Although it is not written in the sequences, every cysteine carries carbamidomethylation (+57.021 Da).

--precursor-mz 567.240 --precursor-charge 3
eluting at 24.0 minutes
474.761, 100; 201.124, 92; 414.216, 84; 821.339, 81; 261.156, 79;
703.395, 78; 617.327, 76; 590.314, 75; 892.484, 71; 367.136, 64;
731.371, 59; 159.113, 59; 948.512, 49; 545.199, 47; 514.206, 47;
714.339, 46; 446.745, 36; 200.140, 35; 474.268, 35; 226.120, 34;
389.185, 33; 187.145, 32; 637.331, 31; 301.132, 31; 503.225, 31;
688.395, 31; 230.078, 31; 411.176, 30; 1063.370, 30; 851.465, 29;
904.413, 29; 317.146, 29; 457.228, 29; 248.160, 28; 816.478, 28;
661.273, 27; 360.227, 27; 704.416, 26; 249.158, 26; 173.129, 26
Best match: DNHFFGDDDYNVNK [confident]
Modifications: none | Calculated mass: 1698.6910 Da | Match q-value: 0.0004
Peak identities: 261.156 is y2, 367.136 is b3, 514.206 is b4, 474.268 is y4, 637.331 is y5, 230.078 is b2, 1063.370 is b9, 661.273 is b5, 360.227 is y3

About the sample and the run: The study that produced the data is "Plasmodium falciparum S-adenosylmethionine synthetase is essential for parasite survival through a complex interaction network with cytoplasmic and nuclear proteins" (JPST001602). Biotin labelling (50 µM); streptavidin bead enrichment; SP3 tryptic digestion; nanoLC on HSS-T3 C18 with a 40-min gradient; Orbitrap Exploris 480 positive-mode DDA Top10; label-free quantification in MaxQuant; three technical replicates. Digestion of the proteins employed trypsin. Fragmentation type: HCD.